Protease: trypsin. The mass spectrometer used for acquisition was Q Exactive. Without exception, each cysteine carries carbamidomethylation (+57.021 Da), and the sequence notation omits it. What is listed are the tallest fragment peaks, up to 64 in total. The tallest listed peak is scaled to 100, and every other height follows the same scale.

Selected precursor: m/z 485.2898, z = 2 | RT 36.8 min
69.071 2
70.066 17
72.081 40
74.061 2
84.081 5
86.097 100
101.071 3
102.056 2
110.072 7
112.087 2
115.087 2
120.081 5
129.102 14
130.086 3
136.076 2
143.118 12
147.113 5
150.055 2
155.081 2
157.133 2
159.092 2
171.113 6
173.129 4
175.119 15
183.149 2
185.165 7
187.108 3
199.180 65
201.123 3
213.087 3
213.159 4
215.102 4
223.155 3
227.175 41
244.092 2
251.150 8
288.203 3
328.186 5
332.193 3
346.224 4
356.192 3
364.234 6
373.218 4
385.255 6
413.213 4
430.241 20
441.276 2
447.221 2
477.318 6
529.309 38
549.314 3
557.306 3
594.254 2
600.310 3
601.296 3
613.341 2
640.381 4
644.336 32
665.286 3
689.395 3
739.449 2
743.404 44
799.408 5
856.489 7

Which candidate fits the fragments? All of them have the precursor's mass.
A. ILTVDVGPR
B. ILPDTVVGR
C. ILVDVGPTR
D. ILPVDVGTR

C, namely ILVDVGPTR. Matched b and y ion counts: 4 for A, 4 for B, 8 for C and 4 for D.

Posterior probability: 99%
Annotation:
ion	m/z
y1	175.119
y3	373.218
y4	430.241
y5	529.309
y6	644.336
y7	743.404
y8	856.489
b2	227.175
y3-NH3	356.192
y4-NH3	413.213
a2	199.180
int GP	155.081
int LV-CO	185.165
int VD-CO	187.108
int LV	213.159
int VD	215.102
int LVD	328.186
immonium P	70.066
immonium V	72.081
immonium T	74.061
immonium L/I	86.097
immonium R-NH3	112.087
Further peaks fit a co-eluting peptide: HLIIPDVAM(+15.99)DGQK [z=3] - y1 147.113, b2 251.150, y3 332.193, b3 364.234, y4 447.221, b4 477.318, y5 594.254, b6 689.395